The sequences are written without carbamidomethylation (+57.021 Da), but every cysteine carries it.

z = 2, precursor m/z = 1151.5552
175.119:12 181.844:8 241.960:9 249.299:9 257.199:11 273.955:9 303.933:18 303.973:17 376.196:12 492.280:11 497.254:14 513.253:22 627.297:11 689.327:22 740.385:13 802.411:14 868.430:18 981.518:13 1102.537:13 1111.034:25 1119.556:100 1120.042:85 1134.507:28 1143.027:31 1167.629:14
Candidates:
* KKMEGDLNEM[Oxidation]EIQLNHSNR, 90%
Mass error: +5.1 ppm
Residues whose order the peaks leave open: M3-D6, N8-E11, S17-N18
Identified fragments:
y1 175.119
y3 376.196
y4 513.253
y5 627.297
y6 740.385
y7 868.430
y8 981.518
b2 257.199
b6 689.327
b7 802.411
parent-CH4SO 2+ 1119.556
parent-NH3 2+ 1143.027

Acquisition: Organism: Mus musculus. The study examines brain proteome changes in a creatine transporter (Slc6a8) knockout mouse model of creatine transporter deficiency and the effect of intranasal dodecyl creatine ester treatment. Label-free proteomics was done on cortex, hippocampus, cerebellum, brain stem and muscle from wild-type, vehicle-treated knockout and treated knockout mice (8 per group). This run set holds vehicle-treated knockout and wild-type mice. Digestion was done with trypsin. Instrument used: Q Exactive HF. Fragmentation used: HCD.